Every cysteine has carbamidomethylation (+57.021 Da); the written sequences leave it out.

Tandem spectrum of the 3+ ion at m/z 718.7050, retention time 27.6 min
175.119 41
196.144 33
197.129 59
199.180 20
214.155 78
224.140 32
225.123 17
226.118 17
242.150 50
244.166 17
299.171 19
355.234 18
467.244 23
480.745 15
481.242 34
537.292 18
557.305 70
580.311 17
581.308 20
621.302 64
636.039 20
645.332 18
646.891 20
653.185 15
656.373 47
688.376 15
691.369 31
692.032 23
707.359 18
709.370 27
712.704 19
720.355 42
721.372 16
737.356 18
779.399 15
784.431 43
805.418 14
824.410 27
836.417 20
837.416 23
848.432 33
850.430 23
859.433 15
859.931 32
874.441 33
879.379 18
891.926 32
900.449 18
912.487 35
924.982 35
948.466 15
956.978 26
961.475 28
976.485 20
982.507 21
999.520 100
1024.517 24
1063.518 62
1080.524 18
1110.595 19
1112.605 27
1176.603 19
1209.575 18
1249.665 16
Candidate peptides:
1. QLIQDKDHLSQQVGM[+15.9949]LER | 0.99
Modifications: oxidation on M15; Molecular formula: C90H152N28O31S; Monoisotopic mass: 2153.0899 Da; Explained intensity: 60%; Bond coverage: 9 of 17; Protein: FYVE and coiled-coil domain-containing protein 1 (FYCO1, Q9BQS8); Protein positions: 538-555; Order not shown by the fragments: Q1-L2, D5-H8, Q12-V13, G14-E17
Fragment ions:
175.119  y1
621.302  y5
848.432  y7
976.485  y8
1063.518  y9
1176.603  y10
836.417  y14 2+
900.449  y15 2+
956.978  y16 2+
242.150  b2
355.234  b3
557.305  y5-CH4SO
656.373  y6-CH4SO
784.431  y7-CH4SO
912.487  y8-CH4SO
999.520  y9-CH4SO
1112.605  y10-CH4SO
1249.665  y11-CH4SO
891.926  y15-NH3 2+
924.982  y16-CH4SO 2+
948.466  y16-NH3 2+
224.140  b2-H2O
225.123  b2-NH3
580.311  b5-H2O
824.410  b7-NH3
961.475  b8-NH3
480.745  b8-H2O 2+
481.242  b8-NH3 2+
537.292  b9-H2O 2+
645.332  b11-NH3 2+
214.155  a2
712.704  prec-H2O 3+

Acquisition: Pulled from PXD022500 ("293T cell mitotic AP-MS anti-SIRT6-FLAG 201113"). Taxon: Homo sapiens. Experimental condition: strain: HEK293T; material: cells; treatment: paclitaxel (mitotic arrest); time: mitosis; medium: DMEM with 10% fetal bovine serum; extract: anti-FLAG immunoprecipitation, in-gel digest. Digestion of the proteins employed trypsin. The fragmentation method was HCD, and the measurements were made on Q Exactive HF.